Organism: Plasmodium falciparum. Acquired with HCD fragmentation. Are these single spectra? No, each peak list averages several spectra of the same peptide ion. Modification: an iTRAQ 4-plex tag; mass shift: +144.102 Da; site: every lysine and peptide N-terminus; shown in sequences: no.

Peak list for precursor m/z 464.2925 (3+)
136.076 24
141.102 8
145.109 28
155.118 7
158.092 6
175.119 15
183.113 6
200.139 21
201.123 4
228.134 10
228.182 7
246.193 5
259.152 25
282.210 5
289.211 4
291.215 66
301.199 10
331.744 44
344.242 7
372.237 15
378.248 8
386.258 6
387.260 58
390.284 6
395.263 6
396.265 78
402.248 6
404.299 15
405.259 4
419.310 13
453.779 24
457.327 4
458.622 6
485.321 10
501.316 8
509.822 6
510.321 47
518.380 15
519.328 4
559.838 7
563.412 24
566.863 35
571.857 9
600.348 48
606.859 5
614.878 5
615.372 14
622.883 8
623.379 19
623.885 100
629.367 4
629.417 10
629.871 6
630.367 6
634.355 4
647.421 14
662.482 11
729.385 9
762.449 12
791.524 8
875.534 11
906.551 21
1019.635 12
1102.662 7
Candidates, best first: {"NIIDEVKK": "firm, 99%"}
Elemental formula: C54[13C]9H111N14[15N]3O17
Theoretical neutral mass: 1389.8557 Da
Backbone bonds with an ion: 7 of 7
Assigned peaks: [(145.109, "whole tag"), (259.152, "b1"), (282.210, "y2²⁺"), (291.215, "y1"), (331.744, "y3²⁺"), (344.242, "a2"), (372.237, "b2"), (378.248, "y7³⁺"), (387.260, "y4-H2O²⁺"), (396.265, "y4²⁺"), (453.779, "y5²⁺"), (457.327, "a3"), (458.622, "precursor-NH3³⁺"), (485.321, "b3"), (501.316, "y6-H2O²⁺"), (510.321, "y6²⁺"), (563.412, "y2"), (566.863, "y7²⁺"), (600.348, "b4"), (662.482, "y3"), (729.385, "b5"), (791.524, "y4"), (906.551, "y5"), (1019.635, "y6")]